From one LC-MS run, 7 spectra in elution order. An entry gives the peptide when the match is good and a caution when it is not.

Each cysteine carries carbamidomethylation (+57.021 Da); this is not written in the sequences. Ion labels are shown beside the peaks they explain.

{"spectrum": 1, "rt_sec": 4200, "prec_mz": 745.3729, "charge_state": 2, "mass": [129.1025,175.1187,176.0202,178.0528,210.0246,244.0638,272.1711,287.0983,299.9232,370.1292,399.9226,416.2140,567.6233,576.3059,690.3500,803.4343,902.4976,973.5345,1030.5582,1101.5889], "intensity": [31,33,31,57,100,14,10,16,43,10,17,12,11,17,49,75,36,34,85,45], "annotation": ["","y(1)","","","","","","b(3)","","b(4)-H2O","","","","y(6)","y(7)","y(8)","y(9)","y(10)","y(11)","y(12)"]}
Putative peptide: NGDTAGAVLNGGSLSR with an M+1 precursor
Est. probability: 99%
Other candidates: nothing close
Protein: Filamentous haemagglutinin FhaB/tRNA nuclease CdiA-like TPS domain-containing protein (PA4625, Q9HVG6)
Observed mass: 1488.731 Da (M+1 peak)
Order not fixed by the main ion series: N1-D3, G11-S15

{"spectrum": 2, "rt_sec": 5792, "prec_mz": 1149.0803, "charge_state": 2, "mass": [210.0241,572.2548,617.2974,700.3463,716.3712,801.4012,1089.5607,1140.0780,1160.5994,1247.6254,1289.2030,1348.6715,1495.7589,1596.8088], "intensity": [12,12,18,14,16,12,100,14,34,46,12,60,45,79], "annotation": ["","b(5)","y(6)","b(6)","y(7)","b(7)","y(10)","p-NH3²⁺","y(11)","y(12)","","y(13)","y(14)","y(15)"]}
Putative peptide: IVDDEKTFTSAPYIVAGNAER with an M+1 precursor
Est. probability: 90%
Other candidates: nothing close
Protein: LysM domain-containing protein (PA0020, Q9I7A7)
Location: 129-149
Observed mass: 2296.146 Da (M+1 peak)
Order not fixed by the main ion series: I1-E5, P12-I14, A16-R21

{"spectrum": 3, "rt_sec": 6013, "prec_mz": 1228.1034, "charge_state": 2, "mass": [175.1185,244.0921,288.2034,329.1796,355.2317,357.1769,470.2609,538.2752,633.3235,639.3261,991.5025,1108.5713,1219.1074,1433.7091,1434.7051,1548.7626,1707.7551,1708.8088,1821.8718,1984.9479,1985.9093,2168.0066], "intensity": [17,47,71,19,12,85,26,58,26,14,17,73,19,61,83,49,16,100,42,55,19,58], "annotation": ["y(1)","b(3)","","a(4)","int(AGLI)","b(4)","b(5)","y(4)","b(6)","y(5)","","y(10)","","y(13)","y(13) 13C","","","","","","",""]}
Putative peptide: DAGLIYICNPNNPTGTLTPHER with an M+2 precursor
Est. probability: 60%
Other candidates: DAGLIYICN[Deamidated]PNNPTGTLTPHER with an M+1 precursor (15%); DAGLIYICNPNN[Deamidated]PTGTLTPHER with an M+1 precursor (10%)
Either deamidation, or the instrument picked a heavier isotope.
Protein: Probable aminotransferase (PA2531, Q9I0V2)
Location: 162-183
Observed mass: 2454.192 Da (M+2 peak)

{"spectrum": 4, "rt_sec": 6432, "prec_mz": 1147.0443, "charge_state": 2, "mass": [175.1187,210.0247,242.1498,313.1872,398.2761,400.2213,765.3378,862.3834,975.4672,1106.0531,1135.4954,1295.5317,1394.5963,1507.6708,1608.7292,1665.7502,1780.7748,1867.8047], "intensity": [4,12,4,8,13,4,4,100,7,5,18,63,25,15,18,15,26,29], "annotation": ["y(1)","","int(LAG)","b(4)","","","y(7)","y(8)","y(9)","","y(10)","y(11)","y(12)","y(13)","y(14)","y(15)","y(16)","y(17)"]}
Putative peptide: ALAGLSN[Deamidated]GTLVCCLPGSTNACR
Est. probability: 90%
Other candidates: nothing close
Precursor mass error: +3.5 ppm
Protein: Molybdenum cofactor biosynthesis protein B (moaB2, Q9HZH7)
Location: 124-145
Observed mass: 2292.074 Da
Order not fixed by the main ion series: A1-G4, G16-C21

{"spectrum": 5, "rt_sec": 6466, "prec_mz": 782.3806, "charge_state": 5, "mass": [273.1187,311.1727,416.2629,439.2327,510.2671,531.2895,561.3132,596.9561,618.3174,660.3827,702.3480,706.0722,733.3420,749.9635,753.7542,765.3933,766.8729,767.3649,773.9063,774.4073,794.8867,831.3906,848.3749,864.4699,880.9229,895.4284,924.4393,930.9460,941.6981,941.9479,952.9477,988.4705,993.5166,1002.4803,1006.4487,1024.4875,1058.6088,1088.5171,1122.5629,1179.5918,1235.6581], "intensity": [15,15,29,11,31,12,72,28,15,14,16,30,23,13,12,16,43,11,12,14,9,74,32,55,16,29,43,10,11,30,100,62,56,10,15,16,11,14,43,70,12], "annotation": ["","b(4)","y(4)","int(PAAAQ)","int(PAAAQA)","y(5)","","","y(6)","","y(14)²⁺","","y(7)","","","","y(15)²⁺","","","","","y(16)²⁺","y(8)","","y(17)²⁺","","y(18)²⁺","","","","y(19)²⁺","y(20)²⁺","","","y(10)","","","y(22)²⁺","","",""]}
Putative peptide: AAPAAAQAVAQGHDKLDDEAAGSVEEARAVSADDSDAVAR with an M+2 precursor
Est. probability: 85%
Other candidates: nothing close
Protein: Ribonucleoside-diphosphate reductase subunit beta (nrdB, Q9I4I2)
Location: 17-56
Observed mass: 3906.867 Da (M+2 peak)
Order not fixed by the main ion series: A1-A4, A5-D18, E19-A20, A27-V30, S31-A32, A37-R40

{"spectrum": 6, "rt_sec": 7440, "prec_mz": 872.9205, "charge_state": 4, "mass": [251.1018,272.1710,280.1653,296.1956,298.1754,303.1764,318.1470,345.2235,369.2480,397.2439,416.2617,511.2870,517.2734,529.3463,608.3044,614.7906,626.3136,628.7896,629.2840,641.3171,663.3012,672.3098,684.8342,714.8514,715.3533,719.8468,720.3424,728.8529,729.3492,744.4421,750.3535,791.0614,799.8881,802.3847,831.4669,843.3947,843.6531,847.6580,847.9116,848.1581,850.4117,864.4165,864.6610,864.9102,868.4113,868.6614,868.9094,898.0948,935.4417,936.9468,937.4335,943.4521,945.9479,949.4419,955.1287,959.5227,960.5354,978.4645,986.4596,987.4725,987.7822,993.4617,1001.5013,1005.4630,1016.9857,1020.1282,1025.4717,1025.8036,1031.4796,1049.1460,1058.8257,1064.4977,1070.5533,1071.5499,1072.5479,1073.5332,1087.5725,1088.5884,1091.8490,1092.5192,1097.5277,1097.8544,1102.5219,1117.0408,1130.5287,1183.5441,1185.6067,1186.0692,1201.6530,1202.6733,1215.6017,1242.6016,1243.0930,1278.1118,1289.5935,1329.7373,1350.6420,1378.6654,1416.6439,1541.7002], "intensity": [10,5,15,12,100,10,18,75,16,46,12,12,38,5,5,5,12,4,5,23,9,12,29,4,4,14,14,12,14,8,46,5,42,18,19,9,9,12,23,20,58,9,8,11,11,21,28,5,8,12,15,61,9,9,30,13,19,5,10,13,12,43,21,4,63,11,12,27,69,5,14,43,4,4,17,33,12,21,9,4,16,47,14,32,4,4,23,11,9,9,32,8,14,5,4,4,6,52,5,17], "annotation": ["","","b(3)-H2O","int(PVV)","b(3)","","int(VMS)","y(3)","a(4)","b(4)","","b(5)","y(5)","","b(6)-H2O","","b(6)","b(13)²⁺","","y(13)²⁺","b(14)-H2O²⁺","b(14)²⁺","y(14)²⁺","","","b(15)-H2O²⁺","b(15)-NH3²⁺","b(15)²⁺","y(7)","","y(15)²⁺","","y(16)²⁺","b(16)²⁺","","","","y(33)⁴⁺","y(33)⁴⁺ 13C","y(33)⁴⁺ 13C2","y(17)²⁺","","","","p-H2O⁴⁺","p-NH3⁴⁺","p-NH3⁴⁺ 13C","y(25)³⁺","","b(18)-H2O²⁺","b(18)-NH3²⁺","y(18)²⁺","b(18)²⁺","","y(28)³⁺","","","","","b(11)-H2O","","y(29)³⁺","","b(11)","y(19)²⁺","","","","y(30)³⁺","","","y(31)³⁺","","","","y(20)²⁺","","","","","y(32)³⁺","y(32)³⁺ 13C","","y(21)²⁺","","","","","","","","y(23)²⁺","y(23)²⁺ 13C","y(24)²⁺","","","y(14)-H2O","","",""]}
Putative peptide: TPVVNN[Deamidated]GGGHANHSLFWTVMSPQGGGRPDGDLGR
Est. probability: 95%
Other candidates: nothing close
Precursor mass error: +2.6 ppm
Protein: Superoxide dismutase [Mn] (sodA, P53652)
Location: 69-102
Observed mass: 3487.653 Da
Order not fixed by the main ion series: N12-H13, P22-R27, P28-D29, G30-D31, L32-R34

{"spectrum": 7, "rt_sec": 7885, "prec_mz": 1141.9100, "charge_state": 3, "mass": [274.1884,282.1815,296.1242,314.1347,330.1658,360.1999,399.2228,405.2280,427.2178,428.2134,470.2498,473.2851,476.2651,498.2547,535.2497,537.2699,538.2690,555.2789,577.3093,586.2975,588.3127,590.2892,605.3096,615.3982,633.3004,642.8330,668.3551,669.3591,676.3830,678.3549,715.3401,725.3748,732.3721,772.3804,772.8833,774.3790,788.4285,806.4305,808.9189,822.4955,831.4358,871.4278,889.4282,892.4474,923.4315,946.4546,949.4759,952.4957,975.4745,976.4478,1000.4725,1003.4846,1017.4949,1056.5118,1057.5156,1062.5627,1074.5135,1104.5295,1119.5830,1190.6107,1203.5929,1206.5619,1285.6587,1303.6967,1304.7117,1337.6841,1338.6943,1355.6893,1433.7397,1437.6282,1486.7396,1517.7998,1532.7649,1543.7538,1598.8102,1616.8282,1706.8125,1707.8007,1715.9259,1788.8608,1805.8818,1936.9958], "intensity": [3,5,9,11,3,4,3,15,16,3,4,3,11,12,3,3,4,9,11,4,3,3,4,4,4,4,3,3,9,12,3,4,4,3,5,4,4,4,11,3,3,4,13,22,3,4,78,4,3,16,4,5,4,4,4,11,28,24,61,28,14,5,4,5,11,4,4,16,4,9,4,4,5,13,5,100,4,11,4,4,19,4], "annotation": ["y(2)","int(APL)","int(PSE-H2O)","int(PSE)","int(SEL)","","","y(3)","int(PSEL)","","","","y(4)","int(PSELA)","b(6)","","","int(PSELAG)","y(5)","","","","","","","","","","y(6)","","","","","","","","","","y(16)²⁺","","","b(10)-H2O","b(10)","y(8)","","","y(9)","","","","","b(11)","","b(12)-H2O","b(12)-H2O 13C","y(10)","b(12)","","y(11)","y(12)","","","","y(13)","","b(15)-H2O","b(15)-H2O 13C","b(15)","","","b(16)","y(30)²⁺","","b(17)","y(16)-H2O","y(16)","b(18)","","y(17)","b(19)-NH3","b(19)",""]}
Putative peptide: VSSGGFGPSLNAPLAMGYVPSELAGLGSEVTAMVR with an M+2 precursor
Est. probability: 99%
Other candidates: nothing close
Protein: aminomethyltransferase (gcvT2, Q9I140)
Location: 318-352
Observed mass: 3422.708 Da (M+2 peak)
Order not fixed by the main ion series: V1-G5, G7-L10, P13-A15, P20-E22, S28-E29, V34-R35

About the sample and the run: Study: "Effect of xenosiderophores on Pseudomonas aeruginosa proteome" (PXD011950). Species: Pseudomonas aeruginosa PAO1. Recorded for this sample: strain: PAO1; material: cell lysate; medium: iron-starvation medium. The proteins underwent trypsin digestion. The experiment used Q Exactive as its mass spectrometer.